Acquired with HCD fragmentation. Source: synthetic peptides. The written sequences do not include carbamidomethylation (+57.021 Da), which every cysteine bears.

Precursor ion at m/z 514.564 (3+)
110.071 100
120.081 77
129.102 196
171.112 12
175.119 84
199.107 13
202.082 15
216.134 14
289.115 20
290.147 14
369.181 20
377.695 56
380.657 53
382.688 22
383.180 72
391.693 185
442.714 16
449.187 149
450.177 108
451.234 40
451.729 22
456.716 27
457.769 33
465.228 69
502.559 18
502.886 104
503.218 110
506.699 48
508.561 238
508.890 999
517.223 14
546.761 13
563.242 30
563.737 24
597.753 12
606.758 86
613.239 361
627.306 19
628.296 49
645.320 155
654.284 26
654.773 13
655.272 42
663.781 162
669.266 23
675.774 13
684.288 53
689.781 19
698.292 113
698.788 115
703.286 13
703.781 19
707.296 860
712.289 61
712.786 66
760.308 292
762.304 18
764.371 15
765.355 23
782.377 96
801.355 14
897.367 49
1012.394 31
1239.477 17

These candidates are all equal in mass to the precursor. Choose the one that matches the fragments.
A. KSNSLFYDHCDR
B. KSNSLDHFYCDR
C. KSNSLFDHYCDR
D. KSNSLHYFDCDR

The answer is B.

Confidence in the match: secure
Identified fragments:
H immonium	110.071
F immonium	120.081
y1	175.119
b2-NH3	199.107
int SN	202.082
b2	216.134
int SNS	289.115
y2	290.147
y5++	380.657
b7-H2O++	382.688
b7-NH3++	383.180
b7++	391.693
y6++	449.187
y3	450.177
b8-NH3++	456.716
b8++	465.228
y7++	506.699
parent-H2O+++	508.561
parent-NH3+++	508.890
b9++	546.761
y8++	563.242
y9-H2O++	597.753
y9++	606.758
y4	613.239
b6-H2O	627.306
b6-NH3	628.296
b6	645.320
y10-H2O++	654.773
y10-NH3++	655.272
y10++	663.781
b11-NH3++	675.774
b11++	684.288
y11-H2O++	698.292
y11-NH3++	698.788
y11++	707.296
y5	760.308
b7-H2O	764.371
b7-NH3	765.355
b7	782.377
y6	897.367
y7	1012.394